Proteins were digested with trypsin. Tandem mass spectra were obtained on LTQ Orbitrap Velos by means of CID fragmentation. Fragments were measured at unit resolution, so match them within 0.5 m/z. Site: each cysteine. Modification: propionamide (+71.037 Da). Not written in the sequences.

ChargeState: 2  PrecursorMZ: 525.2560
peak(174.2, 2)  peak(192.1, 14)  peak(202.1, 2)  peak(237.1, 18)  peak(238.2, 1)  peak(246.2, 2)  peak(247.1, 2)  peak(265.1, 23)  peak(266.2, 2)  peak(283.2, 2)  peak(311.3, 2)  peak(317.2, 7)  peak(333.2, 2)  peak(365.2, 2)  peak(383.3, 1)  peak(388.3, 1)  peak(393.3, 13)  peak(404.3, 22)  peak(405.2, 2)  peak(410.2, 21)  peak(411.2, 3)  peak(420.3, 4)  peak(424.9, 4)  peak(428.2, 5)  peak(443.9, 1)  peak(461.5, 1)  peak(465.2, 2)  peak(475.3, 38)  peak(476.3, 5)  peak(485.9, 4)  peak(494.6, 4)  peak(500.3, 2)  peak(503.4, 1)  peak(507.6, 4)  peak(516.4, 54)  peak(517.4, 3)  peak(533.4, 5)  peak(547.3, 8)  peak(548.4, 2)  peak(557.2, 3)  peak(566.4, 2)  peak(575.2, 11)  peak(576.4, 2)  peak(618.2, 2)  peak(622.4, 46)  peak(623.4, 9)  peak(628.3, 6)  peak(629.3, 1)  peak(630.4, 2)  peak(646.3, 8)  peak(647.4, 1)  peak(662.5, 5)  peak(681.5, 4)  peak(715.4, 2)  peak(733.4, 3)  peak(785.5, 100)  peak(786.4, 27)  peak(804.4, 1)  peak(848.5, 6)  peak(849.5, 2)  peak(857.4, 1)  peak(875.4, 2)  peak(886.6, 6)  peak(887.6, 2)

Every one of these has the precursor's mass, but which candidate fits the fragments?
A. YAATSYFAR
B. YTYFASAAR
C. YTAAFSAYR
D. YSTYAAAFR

It is B, YTYFASAAR.

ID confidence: 99%
Marked peaks:
- 237.1: a(2)
- 246.2: y(2)
- 265.1: b(2)
- 317.2: y(3)
- 393.3: y(7)++
- 404.3: y(4)
- 405.2: y(4) isotope
- 410.2: b(3)-H2O
- 411.2: b(3)-H2O isotope
- 428.2: b(3)
- 475.3: y(5)
- 476.3: y(5) isotope
- 516.4: prec-H2O++
- 547.3: a(4)
- 557.2: b(4)-H2O
- 575.2: b(4)
- 576.4: b(4) isotope
- 622.4: y(6)
- 623.4: y(6) isotope
- 628.3: b(5)-H2O
- 629.3: b(5)-H2O isotope
- 646.3: b(5)
- 647.4: b(5) isotope
- 715.4: b(6)-H2O
- 733.4: b(6)
- 785.5: y(7)
- 804.4: b(7)
- 886.6: y(8)
- 887.6: y(8) isotope